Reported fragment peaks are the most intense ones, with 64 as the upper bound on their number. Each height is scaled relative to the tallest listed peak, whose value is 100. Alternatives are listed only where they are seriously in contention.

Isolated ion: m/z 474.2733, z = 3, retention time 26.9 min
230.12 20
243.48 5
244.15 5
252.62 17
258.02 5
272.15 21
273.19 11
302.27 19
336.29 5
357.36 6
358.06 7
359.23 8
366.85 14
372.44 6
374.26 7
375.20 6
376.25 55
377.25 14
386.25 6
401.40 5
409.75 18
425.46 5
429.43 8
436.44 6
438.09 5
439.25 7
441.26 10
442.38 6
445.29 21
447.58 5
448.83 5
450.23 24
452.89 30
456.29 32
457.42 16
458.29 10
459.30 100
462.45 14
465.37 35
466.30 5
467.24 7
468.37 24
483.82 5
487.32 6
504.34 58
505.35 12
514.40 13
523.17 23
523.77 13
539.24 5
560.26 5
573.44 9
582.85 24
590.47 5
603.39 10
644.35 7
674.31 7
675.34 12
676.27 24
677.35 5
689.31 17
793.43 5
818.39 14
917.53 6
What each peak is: 376.25 is y1 +K[TMT6plex]; 504.34 is y2 +Q; 252.62 is y2++; 603.39 is y3 +V; 302.27 is y3++; 366.85 is y4++ +E; 560.26 is b3 +DK[TMT6plex]S; 689.31 is b4 +E; 818.39 is b5 +E; 409.75 is b5++; 917.53 is b6 +V; 459.30 is b6++; 523.17 is b7++ +Q; 359.23 is y1-NH3; 487.32 is y2-NH3; 456.29 is b2-NH3; 450.23 is b6-H2O++; 514.40 is b7-H2O++; 445.29 is a2; 468.37 is precursor-H2O+++; 377.25 is y1 M+1; 505.35 is y2 M+1
Top hit: DK[TMT6plex]SEEVQK[TMT6plex]
Confidence: very strong, 98%
Intensity explained: 56%; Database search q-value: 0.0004; Protein: Desmoplakin (DSP, P15924); Position in protein: 942-949; Organism: Homo sapiens; Residues whose order the peaks leave open: D1-S3

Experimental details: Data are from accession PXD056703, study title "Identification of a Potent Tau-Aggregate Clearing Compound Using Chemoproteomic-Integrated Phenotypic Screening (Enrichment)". The sample comes from Homo sapiens. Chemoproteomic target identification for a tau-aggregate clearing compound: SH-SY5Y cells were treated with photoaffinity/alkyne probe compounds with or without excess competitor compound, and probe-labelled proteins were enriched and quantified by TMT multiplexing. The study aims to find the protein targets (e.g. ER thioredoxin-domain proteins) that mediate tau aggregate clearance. Sample details: strain: SH-SY5Y; material: cell lysate; extract: streptavidin enrichment of probe-labelled proteins. Cleavage enzyme: trypsin. Spectra were acquired by CID fragmentation; the instrument was Orbitrap Fusion Lumos. MS2 resolution: low (0.5 m/z tolerance).